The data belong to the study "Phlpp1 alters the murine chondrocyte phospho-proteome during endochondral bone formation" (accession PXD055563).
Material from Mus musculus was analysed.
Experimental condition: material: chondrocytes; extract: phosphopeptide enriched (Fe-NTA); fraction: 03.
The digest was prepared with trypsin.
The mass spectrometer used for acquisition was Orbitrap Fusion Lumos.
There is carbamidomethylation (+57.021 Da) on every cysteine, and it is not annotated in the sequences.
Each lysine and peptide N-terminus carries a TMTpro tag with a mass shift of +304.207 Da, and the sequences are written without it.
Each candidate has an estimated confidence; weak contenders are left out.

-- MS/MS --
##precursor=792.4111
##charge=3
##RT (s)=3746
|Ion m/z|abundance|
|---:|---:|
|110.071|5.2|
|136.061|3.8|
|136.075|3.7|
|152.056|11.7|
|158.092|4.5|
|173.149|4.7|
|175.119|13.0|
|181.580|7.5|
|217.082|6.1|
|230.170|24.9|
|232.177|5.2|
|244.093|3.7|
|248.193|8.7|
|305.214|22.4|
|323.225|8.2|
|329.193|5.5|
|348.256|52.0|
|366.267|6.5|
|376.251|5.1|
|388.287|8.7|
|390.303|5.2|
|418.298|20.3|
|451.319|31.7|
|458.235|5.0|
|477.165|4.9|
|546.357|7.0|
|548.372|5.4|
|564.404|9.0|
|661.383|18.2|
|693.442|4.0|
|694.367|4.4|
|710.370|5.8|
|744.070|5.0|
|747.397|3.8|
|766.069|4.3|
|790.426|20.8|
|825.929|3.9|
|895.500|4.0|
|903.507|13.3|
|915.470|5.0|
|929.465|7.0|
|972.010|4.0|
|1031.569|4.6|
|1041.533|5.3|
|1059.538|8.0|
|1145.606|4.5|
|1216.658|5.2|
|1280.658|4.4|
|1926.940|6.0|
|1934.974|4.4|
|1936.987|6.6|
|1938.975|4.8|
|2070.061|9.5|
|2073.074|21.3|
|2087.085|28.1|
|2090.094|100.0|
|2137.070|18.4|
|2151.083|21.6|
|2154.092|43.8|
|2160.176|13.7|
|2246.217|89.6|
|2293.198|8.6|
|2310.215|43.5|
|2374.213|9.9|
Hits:
1) LQDEIQNM(ox)KEEM(ox)AR - good
Modifications: oxidation on M8 and oxidation on M12
Formula: C86[13C]14H169N23[15N]4O34S2
Calculated monoisotopic mass: 2374.2118 Da
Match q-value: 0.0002
Protein: Vimentin (Vim, P20152)
Protein positions: 365-378
Species: Mus musculus
Neutral mass: 2374.211 Da
Fragment ions:
mz,ion
158.09,y1-NH3+
175.12,y1+
305.21,tag ion
329.19,y3-CH4SO+
390.30,a1+
418.30,b1+
458.24,y4-CH4SO+
546.36,b2+
661.38,b3+
790.43,b4+
903.51,b5+
1031.57,b6+
1145.61,b7+
1280.66,y8-CH4SO+